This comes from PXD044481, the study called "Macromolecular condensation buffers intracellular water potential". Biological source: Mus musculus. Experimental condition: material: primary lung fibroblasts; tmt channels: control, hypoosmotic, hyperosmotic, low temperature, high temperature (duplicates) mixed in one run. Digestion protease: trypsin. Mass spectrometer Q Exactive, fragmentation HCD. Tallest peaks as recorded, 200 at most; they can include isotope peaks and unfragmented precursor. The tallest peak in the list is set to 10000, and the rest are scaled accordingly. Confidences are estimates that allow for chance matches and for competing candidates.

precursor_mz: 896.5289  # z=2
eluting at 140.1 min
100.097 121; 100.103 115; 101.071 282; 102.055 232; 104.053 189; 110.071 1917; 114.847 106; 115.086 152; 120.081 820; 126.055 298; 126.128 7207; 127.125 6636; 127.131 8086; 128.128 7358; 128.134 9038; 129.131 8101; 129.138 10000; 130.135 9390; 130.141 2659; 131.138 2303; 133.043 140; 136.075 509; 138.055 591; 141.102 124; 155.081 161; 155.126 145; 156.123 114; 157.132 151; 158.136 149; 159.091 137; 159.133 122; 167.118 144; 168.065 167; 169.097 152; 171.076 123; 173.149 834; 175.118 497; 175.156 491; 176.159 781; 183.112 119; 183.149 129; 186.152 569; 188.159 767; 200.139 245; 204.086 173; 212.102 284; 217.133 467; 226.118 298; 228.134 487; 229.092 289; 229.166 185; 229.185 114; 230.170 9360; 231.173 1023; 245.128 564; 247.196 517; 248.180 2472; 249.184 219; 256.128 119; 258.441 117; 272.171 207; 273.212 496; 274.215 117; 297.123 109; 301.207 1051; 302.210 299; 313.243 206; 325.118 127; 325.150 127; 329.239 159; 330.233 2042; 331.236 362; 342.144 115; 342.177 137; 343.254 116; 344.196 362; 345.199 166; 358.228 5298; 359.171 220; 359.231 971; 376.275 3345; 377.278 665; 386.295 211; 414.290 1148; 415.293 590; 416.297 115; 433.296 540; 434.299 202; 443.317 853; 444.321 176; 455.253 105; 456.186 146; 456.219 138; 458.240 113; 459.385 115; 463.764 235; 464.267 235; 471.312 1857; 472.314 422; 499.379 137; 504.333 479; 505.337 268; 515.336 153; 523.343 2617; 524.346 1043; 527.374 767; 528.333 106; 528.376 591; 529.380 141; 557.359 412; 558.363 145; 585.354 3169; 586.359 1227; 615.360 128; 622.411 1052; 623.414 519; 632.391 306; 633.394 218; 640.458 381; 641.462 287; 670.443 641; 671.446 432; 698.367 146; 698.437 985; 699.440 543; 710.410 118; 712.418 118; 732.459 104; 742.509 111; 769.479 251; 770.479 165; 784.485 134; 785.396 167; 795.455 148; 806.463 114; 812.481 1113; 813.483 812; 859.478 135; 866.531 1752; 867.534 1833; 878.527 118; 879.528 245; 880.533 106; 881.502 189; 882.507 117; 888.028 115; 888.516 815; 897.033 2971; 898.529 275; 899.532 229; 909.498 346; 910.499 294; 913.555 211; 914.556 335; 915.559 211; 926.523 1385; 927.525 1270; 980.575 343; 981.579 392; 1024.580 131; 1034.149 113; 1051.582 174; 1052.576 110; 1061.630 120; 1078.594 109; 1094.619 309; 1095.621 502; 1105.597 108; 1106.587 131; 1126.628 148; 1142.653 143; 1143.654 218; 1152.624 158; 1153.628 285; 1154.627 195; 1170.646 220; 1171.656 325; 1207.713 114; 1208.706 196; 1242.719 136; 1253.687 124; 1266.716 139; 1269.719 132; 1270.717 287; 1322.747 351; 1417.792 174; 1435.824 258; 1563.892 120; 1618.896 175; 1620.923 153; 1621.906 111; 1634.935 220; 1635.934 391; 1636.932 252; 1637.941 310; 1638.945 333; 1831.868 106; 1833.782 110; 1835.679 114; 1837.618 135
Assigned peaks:
ion	m/z
imm Q	101.071
imm F	120.081
reporter ion	126.128
reporter ion	127.125
reporter ion	127.131
reporter ion	128.128
reporter ion	128.134
reporter ion	129.131
reporter ion	129.138
reporter ion	130.135
reporter ion	130.141
reporter ion	131.138
internal IN-CO	200.139
internal NP	212.102
internal PF-CO	217.133
internal IN	228.134
internal NN	229.092
intact tag	230.170
intact tag 13C	231.173
internal PF	245.128
a1	330.233
a1 13C	331.236
internal NIN	342.177
internal PFV	344.196
internal PFV 13C	345.199
b1	358.228
internal NPF	359.171
b1 13C	359.231
y1	376.275
y1 13C	377.278
a2	443.317
a2 13C	444.321
internal NINN	456.219
internal NPFV	458.240
b2	471.312
b2 13C	472.314
y2	523.343
y2 13C	524.346
a3	557.359
a3 13C	558.363
b3	585.354
b3 13C	586.359
y3	622.411
y3 13C	623.414
a4	670.443
a4 13C	671.446
b4	698.437
b4 13C	699.440
y4	769.479
y4 13C	770.479
a5	784.485
b5-NH3	795.455
b5	812.481
b5 13C	813.483
y5	866.531
y5 13C	867.534
a6	898.529
a6 13C	899.532
b6-NH3	909.498
b6-NH3 13C	910.499
b6	926.523
b6 13C	927.525
y6	980.575
y6 13C	981.579
y7	1094.619
a8	1142.653
b8-H2O	1152.624
b8-NH3	1153.628
b8-NH3 13C	1154.627
b8	1170.646
b9	1269.719
y10-NH3	1417.792
Proposed peptides:
1. (tmt)-QININNPFVFK(tmt) (prob. 0.99)
Calculated mass: 1791.0449 Da | Mass error: -0.9 ppm | Matched intensity: 77% | Backbone bonds with an ion: 10 of 10 | Observed mass: 1791.043 Da